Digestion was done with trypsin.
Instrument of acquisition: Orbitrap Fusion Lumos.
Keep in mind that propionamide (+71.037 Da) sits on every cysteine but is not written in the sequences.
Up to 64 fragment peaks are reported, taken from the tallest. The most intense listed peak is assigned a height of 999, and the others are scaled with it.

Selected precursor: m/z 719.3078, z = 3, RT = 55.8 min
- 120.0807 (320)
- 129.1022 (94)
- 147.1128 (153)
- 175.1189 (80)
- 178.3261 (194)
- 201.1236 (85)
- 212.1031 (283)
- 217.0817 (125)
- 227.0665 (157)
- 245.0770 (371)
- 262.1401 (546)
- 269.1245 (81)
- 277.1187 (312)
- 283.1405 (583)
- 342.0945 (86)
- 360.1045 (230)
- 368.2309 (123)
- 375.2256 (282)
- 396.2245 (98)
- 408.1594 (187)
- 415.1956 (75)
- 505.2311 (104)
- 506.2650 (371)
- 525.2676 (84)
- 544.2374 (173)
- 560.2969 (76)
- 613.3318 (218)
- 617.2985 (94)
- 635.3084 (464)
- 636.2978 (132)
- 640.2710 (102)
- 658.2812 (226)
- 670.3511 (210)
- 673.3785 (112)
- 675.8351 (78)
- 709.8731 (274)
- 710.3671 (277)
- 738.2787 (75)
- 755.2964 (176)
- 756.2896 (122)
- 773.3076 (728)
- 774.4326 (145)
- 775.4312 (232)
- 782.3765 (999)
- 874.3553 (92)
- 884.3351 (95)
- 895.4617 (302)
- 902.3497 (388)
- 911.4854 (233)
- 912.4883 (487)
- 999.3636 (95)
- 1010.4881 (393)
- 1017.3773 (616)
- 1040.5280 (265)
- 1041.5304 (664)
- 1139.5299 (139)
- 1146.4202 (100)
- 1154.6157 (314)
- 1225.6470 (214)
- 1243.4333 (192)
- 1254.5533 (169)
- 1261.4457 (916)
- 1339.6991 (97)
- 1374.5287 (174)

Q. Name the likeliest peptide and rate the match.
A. EREENDEDEDLFEMIDK, 99%

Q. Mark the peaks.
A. imm. F 120.0807, y1-H2O 129.1022, y1 147.1128, DE-CO internal 217.0817, DE-H2O internal 227.0665, DE internal 245.0770, y2 262.1401, b2-NH3 269.1245, FE internal 277.1187, DED-H2O internal 342.0945, DED internal 360.1045, y3 375.2256, FEM internal 408.1594, b3 415.1956, EDLF internal 505.2311, y4 506.2650, b4 544.2374, y5-H2O 617.2985, y5 635.3084, b5-H2O 640.2710, b5 658.2812, b6-H2O 755.2964, b6 773.3076, y6 782.3765, a7 874.3553, b7-H2O 884.3351, y7 895.4617, b7 902.3497, b8-H2O 999.3636, y8 1010.4881, b8 1017.3773, y9 1139.5299, b9 1146.4202, b10-H2O 1243.4333, y10 1254.5533, b10 1261.4457, b11 1374.5287

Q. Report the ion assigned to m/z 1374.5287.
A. The peak at m/z 1374.5287 comes from b11, that is, the first 11 residues (EREENDEDEDL), charge 1+.

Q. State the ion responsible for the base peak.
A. The ion y6 gives the peak at m/z 782.3765; it corresponds to the last 6 residues (FEMIDK), charge 1+.

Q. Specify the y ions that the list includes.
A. y1, y2, y3, y4, y5, y6, y7, y8, y9 and y10.

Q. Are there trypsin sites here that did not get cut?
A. 1, C-terminal to R2.